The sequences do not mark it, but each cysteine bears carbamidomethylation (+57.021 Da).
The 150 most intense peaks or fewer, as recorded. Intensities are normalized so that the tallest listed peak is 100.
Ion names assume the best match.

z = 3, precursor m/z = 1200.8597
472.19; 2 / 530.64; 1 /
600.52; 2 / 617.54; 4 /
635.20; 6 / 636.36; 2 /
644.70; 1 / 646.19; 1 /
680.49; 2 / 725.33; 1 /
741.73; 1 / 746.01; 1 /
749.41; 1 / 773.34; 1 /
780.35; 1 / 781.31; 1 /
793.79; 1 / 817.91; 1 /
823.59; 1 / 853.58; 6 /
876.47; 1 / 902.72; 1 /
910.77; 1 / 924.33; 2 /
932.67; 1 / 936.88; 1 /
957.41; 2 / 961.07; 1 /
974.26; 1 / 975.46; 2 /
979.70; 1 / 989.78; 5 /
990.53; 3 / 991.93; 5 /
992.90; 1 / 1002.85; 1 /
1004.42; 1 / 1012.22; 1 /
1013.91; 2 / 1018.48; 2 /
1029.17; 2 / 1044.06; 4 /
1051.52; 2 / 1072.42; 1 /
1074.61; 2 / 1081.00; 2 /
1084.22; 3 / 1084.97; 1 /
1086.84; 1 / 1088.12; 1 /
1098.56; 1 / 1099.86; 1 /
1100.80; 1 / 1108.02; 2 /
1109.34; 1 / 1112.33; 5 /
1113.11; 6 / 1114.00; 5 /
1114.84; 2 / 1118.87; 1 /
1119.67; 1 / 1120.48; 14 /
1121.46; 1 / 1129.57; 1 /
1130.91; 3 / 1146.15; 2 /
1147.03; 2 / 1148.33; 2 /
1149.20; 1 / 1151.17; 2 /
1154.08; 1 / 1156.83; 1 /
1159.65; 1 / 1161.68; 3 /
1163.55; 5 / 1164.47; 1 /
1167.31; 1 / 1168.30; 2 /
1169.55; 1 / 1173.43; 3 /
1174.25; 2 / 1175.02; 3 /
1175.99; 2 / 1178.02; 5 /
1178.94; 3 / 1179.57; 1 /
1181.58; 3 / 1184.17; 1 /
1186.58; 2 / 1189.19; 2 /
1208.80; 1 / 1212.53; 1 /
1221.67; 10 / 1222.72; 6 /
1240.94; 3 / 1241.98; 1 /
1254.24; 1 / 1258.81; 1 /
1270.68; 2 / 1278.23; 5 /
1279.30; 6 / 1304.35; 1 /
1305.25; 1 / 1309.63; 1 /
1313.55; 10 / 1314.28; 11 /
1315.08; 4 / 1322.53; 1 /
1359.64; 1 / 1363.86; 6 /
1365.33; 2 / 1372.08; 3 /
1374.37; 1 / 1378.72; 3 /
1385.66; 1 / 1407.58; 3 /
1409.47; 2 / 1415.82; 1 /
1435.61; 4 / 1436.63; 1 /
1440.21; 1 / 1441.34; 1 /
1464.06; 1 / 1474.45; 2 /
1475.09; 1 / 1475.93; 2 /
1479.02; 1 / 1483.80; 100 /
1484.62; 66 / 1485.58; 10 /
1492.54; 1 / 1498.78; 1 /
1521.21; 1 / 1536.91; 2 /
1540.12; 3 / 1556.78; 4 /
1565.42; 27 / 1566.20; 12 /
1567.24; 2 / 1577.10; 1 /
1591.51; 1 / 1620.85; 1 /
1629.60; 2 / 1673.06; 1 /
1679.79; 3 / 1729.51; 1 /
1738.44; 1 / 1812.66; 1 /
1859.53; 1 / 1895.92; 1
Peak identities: [(472.19, "b4"), (635.20, "b5"), (636.36, "b5+i"), (853.58, "y15²⁺"), (1018.48, "a10"), (1084.22, "y19²⁺"), (1120.48, "y31³⁺"), (1178.02, "y21²⁺"), (1221.67, "y22²⁺"), (1278.23, "y23²⁺"), (1313.55, "y24²⁺"), (1483.80, "y28²⁺"), (1565.42, "y29²⁺"), (1679.79, "y31²⁺")]
Best match: LETQYPGSVALSMGSCDVCGEAGCSRPLGEPCR
ID confidence: near certain
Calculated monoisotopic mass: 3599.5571 Da | Share of listed intensity explained: 37% | Cleavages seen: 9 of 32 | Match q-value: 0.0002 | Observed mass: 3599.557 Da

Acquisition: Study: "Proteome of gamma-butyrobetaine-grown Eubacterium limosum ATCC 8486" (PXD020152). Taxonomy: Eubacterium limosum. Sample conditions: strain: ATCC 8486; genome: CP019962.1; material: cells; treatment: gamma-butyrobetaine as growth substrate; dose: 50 mM; medium: defined anaerobic low salt medium. Enzyme used for proteolysis: trypsin. The instrument in this experiment was Orbitrap Fusion. The fragment scans are low resolution (about ±0.5 m/z).